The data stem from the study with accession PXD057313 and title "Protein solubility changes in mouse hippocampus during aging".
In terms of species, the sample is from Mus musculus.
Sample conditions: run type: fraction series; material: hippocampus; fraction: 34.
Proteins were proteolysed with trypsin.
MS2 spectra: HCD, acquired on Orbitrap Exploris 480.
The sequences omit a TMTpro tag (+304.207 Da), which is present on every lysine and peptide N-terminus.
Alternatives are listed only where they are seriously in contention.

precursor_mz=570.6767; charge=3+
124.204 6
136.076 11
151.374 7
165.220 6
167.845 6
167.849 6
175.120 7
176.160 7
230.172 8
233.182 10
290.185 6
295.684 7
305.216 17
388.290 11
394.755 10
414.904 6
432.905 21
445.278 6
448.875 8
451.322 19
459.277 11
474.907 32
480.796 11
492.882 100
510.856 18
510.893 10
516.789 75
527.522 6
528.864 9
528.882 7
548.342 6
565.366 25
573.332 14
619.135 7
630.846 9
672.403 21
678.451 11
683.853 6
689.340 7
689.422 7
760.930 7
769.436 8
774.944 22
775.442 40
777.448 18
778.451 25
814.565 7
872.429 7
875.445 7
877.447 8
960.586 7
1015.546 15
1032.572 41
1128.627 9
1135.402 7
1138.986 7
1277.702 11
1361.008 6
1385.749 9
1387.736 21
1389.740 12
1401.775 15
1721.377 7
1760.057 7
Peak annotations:
* 451.322 = y1
* 565.366 = y2
* 678.451 = y3
* 295.684 = b2 2+
* 394.755 = b4 2+
* 459.277 = b5 2+
* 1032.572 = b6
* 516.789 = b6 2+
* 573.332 = b7 2+
* 548.342 = y2-NH3
* 672.403 = b3-NH3
* 1015.546 = b6-NH3
* 1128.627 = b7-NH3
* 305.216 = intact tag
Match: REVVEDINK
Confidence in the match: 0.99
Modifications: only the fixed ones
Explained intensity: 31%
Cleavages seen: 6 of 8
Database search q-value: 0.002
Source protein: BAG family molecular chaperone regulator 5 (Bag5, Q8CI32)
Position in protein: 243-251
Organism: Mus musculus
Order taken from the database: R1-E2